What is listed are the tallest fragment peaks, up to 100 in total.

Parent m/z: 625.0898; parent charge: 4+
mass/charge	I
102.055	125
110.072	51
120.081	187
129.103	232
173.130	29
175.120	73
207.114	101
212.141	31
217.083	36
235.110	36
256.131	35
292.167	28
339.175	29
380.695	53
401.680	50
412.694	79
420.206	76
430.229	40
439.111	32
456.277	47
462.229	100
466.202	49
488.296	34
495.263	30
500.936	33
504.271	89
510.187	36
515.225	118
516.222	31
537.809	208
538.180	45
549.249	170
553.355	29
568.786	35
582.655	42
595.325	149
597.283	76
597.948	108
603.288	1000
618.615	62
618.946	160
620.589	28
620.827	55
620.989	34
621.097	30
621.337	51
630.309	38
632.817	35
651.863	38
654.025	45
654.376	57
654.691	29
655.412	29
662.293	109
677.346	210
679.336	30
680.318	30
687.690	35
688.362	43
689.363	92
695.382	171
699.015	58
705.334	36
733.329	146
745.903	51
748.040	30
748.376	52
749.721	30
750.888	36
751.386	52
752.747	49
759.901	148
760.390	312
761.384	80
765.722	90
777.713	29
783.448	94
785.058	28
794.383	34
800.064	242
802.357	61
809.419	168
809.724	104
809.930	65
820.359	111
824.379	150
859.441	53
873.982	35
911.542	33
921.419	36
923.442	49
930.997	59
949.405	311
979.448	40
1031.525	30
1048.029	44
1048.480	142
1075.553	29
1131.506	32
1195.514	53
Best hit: GGQGKVEITHILEEGKGEFAGKGR
Estimated confidence: 0.60
Precursor neutral mass: 2496.330 Da
Ions assigned: 102.055: imm E | 110.072: imm H | 120.081: imm F | 175.120: y1 | 488.296: y5 | 495.263: b10-H2O²⁺ | 504.271: b10²⁺ | 620.589: p-H2O⁴⁺ | 620.827: p-NH3⁴⁺ | 632.817: y12²⁺ | 689.363: y13²⁺ | 745.903: y14²⁺
Apparently also in the isolation window: RQDDFASEVM(+15.99)KEMNR (3+, m/z 624.62): 420.206: y3 | 515.225: b4 | 549.249: y4 | 662.293: b5 | 677.346: y5 | 733.329: b6 | 820.359: b7 | 824.379: y6 | 923.442: y7 | 949.405: b8 | 1048.480: b9 | 1195.514: b10

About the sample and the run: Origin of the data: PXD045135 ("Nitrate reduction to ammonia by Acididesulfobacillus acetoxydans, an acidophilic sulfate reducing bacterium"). Material from Acididesulfobacillus acetoxydans was analysed. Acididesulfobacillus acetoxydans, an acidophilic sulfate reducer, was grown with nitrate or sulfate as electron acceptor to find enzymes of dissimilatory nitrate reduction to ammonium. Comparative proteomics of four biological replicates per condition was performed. The sample: strain: DSM 29876; material: cells; medium: anoxic basal medium with glycerol and yeast extract; time: mid-exponential phase; treatment: sulfate as electron acceptor (20 mM sulfate). Proteolytic enzyme: trypsin. Spectra were recorded on Orbitrap Exploris 480 using HCD fragmentation.